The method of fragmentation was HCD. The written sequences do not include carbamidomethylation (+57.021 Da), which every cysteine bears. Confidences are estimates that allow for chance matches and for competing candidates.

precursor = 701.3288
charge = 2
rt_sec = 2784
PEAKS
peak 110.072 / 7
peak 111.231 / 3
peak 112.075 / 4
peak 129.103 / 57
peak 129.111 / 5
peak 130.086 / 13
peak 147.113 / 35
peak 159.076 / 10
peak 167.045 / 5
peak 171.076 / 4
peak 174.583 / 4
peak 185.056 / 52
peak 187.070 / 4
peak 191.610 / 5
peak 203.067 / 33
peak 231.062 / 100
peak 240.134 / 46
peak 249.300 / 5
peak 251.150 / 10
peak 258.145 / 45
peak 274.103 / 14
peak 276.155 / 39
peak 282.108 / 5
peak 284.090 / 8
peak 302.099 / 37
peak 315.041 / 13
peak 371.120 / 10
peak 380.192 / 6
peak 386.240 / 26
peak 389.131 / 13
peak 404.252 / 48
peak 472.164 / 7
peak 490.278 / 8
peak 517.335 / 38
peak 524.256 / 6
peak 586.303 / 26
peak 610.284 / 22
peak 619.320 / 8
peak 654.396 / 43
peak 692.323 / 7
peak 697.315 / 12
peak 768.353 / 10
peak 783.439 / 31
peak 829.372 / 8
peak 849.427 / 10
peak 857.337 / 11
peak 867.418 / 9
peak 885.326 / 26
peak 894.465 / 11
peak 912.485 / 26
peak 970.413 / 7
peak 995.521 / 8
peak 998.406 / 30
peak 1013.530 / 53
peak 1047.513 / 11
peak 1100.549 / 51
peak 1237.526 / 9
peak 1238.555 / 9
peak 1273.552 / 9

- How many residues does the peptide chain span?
  12 amino acid residues.

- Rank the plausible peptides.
  DDASTEEHLKEK [0.99]

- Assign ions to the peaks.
  110.072 → imm(H)
129.103 → y1-H2O
130.086 → y1-NH3
147.113 → y1
159.076 → internal-AS
203.067 → a2
231.062 → b2
251.150 → internal-HL
258.145 → y2-H2O
274.103 → a3
276.155 → y2
284.090 → b3-H2O
302.099 → b3
371.120 → b4-H2O
380.192 → internal-EHL
386.240 → y3-H2O
389.131 → b4
404.252 → y3
472.164 → b5-H2O
517.335 → y4
586.303 → y10^2
654.396 → y5
692.323 → precursor-H2O^2
783.439 → y6
885.326 → b8
894.465 → y7-H2O
912.485 → y7
970.413 → a9
995.521 → y8-H2O
998.406 → b9
1013.530 → y8
1237.526 → b11-H2O